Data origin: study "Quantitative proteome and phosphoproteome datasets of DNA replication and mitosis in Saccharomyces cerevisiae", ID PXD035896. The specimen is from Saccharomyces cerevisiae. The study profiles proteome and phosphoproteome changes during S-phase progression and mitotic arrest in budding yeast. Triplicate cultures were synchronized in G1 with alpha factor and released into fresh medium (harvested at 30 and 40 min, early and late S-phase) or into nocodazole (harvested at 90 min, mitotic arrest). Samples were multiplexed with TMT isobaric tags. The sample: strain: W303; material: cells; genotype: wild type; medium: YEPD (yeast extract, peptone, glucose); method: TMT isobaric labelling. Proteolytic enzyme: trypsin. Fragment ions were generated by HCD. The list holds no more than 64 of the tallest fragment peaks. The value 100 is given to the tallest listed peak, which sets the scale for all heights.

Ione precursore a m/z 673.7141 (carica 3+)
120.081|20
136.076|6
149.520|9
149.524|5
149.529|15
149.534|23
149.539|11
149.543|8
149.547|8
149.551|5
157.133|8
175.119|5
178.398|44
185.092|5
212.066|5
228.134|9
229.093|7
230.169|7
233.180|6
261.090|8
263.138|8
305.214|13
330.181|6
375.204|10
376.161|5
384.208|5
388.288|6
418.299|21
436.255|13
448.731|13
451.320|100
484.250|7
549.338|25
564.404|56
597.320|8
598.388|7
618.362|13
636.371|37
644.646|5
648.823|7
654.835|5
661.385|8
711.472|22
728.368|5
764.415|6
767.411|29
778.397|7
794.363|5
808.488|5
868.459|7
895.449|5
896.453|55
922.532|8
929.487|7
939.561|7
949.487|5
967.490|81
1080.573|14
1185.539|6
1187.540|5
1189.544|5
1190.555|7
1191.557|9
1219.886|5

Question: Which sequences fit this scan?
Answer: (tmtpro)-MISMEAINNFIK(tmtpro) - secure

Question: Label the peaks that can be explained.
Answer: 451.320 (y1+), 967.490 (b6+), 564.404 (y2+), 896.453 (b5+), 636.371 (b3+), 767.411 (b4+), 549.338 (b2+), 711.472 (y3+), 120.081 (F immonium), 1080.573 (b7+), 436.255 (b1+), 305.214 (whole tag), 618.362 (b3-H2O+), 375.204 (internal NFI), 228.134 (internal IN), 261.090 (internal ME), 922.532 (y5-NH3+), 229.093 (internal NN), 868.459 (a5+), 939.561 (y5+), 808.488 (y4-NH3+), 376.161 (internal NNF), 949.487 (b6-H2O+)

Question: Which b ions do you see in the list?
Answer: b1, b2, b3, b4, b5, b6 and b7.

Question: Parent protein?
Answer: Uncharacterized protein YMR106W-A (YMR106W-A, P9WEJ3), residues 1 to 12.

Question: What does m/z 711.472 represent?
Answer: The signal at m/z 711.472 is annotated y3+: the last 3 residues (FIK), charge 1+.

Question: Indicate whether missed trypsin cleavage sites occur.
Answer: No.